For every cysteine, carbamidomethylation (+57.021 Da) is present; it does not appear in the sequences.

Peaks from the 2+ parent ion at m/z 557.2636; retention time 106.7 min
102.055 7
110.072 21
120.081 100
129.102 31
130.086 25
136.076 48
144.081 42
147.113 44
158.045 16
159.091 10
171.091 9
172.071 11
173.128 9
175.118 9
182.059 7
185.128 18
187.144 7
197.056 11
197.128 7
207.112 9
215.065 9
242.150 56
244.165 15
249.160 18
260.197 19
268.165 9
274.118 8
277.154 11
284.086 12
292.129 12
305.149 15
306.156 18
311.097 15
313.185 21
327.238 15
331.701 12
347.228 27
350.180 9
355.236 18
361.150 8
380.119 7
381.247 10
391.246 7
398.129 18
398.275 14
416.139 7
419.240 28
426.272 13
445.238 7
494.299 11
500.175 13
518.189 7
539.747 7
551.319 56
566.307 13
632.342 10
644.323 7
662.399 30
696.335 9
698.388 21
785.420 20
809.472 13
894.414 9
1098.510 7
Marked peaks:
  102.055 imm. E
  120.081 imm. F
  129.102 y1-H2O
  130.086 y1-NH3
  147.113 y1
  158.045 b1
  197.056 b2-H2O
  215.065 b2
  260.197 y2
  274.118 int SFG-H2O
  292.129 int SFG
  311.097 b3-H2O
  347.228 y3
  398.129 b4-H2O
  416.139 b4
  494.299 y4
  551.319 y5
  698.388 y6
  785.420 y7
Leading candidate: (+27.99)-EGNSFGFSLK (85%)
Modified residues: formylation on the N-terminus | Calculated monoisotopic mass: 1112.5138 Da | Precursor mass error: -1.1 ppm | Share of listed intensity explained: 41% | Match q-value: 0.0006 | Measured neutral mass: 1112.513 Da | Residues whose order the peaks leave open: none

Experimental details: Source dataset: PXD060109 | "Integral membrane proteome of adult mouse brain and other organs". The origin of the sample is Mus musculus. The sample: genotype: wild type; material: kidney; extract: integral membrane fraction (carbonate-extracted); time: adult. The protease used was trypsin.